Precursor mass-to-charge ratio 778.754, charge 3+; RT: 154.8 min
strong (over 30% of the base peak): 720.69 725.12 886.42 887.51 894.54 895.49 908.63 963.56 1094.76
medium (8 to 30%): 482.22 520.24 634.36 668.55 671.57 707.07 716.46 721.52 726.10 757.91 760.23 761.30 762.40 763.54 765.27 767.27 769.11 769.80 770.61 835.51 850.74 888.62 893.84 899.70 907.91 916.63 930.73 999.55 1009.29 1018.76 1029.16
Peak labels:
y6: 634.36
y8: 894.54
y13^2: 668.55
y14^2: 725.12
y18^2: 907.91
b4: 520.24
b6: 716.46
b8: 886.42
b9: 999.55
b13^2: 671.57
b14^2: 720.69
b21^2: 1094.76
b20-H2O^2: 1029.16
b8 iso1: 887.51
y8 iso1: 895.49
Candidate sequences:
1) LWGYPVGILGNNGVLFSESALK: 90%
Elemental formula: C110H168N26O30
Monoisotopic mass: 2333.2420 Da
Explained intensity: 56%
Backbone bonds with an ion: 8 of 21
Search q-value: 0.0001
Order not shown by the fragments: L1-Y4, P5-V6, G7-I8, G10-G13, L15-F16, S17-L21

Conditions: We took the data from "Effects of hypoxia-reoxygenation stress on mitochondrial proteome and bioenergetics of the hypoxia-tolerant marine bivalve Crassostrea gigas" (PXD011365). The sample was prepared from Magallana gigas. Recorded for this sample: material: gill mitochondria; extract: phosphoprotein-enriched mitochondrial proteins. Digestion: trypsin. The technique used to fragment the peptides was CID. Fragments were measured at unit resolution, so match them within 0.5 m/z.